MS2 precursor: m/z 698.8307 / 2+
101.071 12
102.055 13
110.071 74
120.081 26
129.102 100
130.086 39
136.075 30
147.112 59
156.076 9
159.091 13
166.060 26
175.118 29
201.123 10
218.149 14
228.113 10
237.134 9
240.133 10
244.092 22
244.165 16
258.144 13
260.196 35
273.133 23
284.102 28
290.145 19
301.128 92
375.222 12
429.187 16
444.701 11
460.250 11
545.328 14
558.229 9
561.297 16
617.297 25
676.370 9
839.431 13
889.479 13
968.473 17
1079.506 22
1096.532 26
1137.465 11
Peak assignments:
147.112	y1 +K
260.196	y2 +L
375.222	y3 +D
545.328	y5 +GL
676.370	y6 +M
839.431	y7 +Y
968.473	y8 +E
1096.532	y9 +Q
617.297	y10^2+ +H
301.128	b2 +YH
429.187	b3 +Q
558.229	b4 +E
1137.465	b9
129.102	y1-18
130.086	y1-17
1079.506	y9-17
273.133	a2
101.071	imm Q
102.055	imm E
110.071	imm H
136.075	imm Y
Plausible peptides:
1) YHQEYMGLDLK [99%]
PTMs: none
Theoretical neutral mass: 1395.6493 Da
Error: -1.7 ppm
Backbone bonds with an ion: 9 of 10
Neutral mass: 1395.647 Da
Residues the ladder does not order: G7-L8

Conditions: Digestion protease: trypsin. Source instrument: Q Exactive HF-X.